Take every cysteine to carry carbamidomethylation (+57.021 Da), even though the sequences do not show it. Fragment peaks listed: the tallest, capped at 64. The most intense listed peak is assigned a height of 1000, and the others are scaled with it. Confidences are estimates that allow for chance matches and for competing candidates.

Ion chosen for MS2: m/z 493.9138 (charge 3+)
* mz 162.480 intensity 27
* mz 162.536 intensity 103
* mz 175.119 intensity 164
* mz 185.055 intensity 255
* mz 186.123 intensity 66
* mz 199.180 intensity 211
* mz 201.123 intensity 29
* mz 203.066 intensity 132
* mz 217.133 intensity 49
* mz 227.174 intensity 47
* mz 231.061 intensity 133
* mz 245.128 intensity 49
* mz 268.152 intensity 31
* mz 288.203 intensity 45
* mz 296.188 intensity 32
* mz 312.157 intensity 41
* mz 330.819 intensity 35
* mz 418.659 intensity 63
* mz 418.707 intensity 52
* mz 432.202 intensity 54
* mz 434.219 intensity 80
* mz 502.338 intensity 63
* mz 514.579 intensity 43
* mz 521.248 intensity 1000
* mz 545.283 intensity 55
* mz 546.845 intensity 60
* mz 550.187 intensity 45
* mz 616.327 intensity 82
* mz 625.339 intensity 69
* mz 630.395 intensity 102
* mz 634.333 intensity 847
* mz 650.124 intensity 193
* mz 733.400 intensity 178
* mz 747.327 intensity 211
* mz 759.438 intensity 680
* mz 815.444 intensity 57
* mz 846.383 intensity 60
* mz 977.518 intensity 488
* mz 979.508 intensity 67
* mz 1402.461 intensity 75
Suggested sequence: DDSGKPFVLSCVR - 99%
Theoretical neutral mass: 1478.7188 Da | Precursor mass error: +0.5 ppm | From protein: Aspartate aminotransferase (LOC113051378, A0A6P6KFI9) | Position in protein: 67-79
Assigned peaks:
* mz 162.480 intensity 27 = ?
* mz 162.536 intensity 103 = ?
* mz 175.119 intensity 164 = y1
* mz 185.055 intensity 255 = ?
* mz 186.123 intensity 66 = internal GK
* mz 199.180 intensity 211 = ?
* mz 201.123 intensity 29 = internal LS
* mz 203.066 intensity 132 = a2
* mz 217.133 intensity 49 = internal PF-28
* mz 227.174 intensity 47 = ?
* mz 231.061 intensity 133 = b2
* mz 245.128 intensity 49 = internal PF
* mz 268.152 intensity 31 = ?
* mz 288.203 intensity 45 = ?
* mz 296.188 intensity 32 = ?
* mz 312.157 intensity 41 = ?
* mz 330.819 intensity 35 = ?
* mz 418.659 intensity 63 = ?
* mz 418.707 intensity 52 = ?
* mz 432.202 intensity 54 = ?
* mz 434.219 intensity 80 = y3
* mz 502.338 intensity 63 = ?
* mz 514.579 intensity 43 = ?
* mz 521.248 intensity 1000 = y4
* mz 545.283 intensity 55 = ?
* mz 546.845 intensity 60 = ?
* mz 550.187 intensity 45 = ?
* mz 616.327 intensity 82 = y5-18
* mz 625.339 intensity 69 = y11^2
* mz 630.395 intensity 102 = ?
* mz 634.333 intensity 847 = y5
* mz 650.124 intensity 193 = ?
* mz 733.400 intensity 178 = y6
* mz 747.327 intensity 211 = b7
* mz 759.438 intensity 680 = ?
* mz 815.444 intensity 57 = ?
* mz 846.383 intensity 60 = b8
* mz 977.518 intensity 488 = y8
* mz 979.508 intensity 67 = ?
* mz 1402.461 intensity 75 = ?

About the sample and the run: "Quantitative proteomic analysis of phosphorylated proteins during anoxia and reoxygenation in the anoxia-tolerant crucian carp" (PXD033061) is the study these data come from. The sample derives from Carassius carassius. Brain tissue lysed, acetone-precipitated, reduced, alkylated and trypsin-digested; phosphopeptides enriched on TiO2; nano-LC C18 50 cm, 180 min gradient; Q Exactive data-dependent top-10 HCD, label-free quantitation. Sample conditions: material: brain; extract: phosphopeptides (TiO2 enrichment). For digestion, trypsin was used. The mass spectrometer was Q Exactive.